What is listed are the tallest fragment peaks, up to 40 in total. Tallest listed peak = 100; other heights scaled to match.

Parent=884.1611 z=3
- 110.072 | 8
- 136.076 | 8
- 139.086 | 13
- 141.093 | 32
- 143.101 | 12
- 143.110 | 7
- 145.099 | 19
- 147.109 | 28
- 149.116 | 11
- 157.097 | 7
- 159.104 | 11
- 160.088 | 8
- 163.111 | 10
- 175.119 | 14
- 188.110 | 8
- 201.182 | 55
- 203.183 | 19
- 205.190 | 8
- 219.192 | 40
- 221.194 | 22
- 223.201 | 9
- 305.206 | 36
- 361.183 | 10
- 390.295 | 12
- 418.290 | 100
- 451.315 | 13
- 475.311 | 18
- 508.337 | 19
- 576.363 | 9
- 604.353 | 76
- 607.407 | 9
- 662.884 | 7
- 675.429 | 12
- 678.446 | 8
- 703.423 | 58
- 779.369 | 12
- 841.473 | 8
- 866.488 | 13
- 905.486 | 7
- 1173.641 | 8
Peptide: (itraq8)-TEEDLK(itraq8)AEGVEYAVGK(itraq8) (high)
Modified residues: an iTRAQ 8-plex tag on the N-terminus, an iTRAQ 8-plex tag on K6 and an iTRAQ 8-plex tag on K16; Calculated monoisotopic mass: 2649.4629 Da; Precursor error: -0.6 ppm; Matched intensity: 11%; Cleavages seen: 7 of 15; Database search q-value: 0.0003; Source protein: Dihydrolipoyl dehydrogenase, mitochondrial (C7M84_017415, A0A423SKE5); Organism: Penaeus vannamei; Precursor neutral mass: 2649.461 Da; Order not fixed by the main ion series: T1-D4, L5-K6, A7-E11
Peak assignments: 451.315 -> y1 | 508.337 -> y2 | 607.407 -> y3 | 678.446 -> y4 | 779.369 -> b4 | 662.884 -> b6^2 | 905.486 -> b11^2 | 136.076 -> imm. Y

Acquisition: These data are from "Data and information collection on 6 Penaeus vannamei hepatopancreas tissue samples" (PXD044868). Sampled organism(s): Penaeus vannamei. Sample details: material: hepatopancreas; treatment: white spot syndrome virus infection; time: 12 h post infection. Enzymatic digestion was performed using trypsin. Instrument of acquisition: Q Exactive HF.